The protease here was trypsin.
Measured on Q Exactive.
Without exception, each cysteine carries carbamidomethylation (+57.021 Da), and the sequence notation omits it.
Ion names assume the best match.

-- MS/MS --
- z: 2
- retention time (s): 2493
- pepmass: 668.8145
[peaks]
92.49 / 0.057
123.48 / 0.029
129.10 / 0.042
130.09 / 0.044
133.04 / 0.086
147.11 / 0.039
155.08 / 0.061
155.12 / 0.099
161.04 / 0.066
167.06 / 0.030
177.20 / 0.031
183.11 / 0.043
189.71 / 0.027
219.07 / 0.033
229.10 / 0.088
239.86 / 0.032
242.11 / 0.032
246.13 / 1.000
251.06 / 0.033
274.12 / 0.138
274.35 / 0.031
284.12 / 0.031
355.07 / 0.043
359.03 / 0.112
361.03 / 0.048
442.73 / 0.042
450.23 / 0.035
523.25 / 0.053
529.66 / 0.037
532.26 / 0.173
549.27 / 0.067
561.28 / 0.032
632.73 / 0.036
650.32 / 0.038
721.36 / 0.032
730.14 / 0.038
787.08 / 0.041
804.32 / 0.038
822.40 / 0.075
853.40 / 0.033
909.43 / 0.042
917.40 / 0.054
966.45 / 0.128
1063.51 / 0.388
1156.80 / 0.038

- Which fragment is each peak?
  147.11 y1 +K, 549.27 y4 +CEL, 650.32 y5 +T, 721.36 y6 +A, 822.40 y7 +T, 909.43 y8 +S, 966.45 y9 +G, 1063.51 y10 +P, 532.26 y10^2, 274.12 b2 +CL, 129.10 y1-H2O, 130.09 y1-NH3, 523.25 y10-H2O^2, 133.04 a1, 246.13 a2, 155.08 internal PG, 242.11 internal PGS

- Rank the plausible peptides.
  CLPGSTATCELK
ID confidence: secure

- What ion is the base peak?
  m/z 246.13 is identified as a2, representing the first 2 residues (CL), charge 1+, minus CO.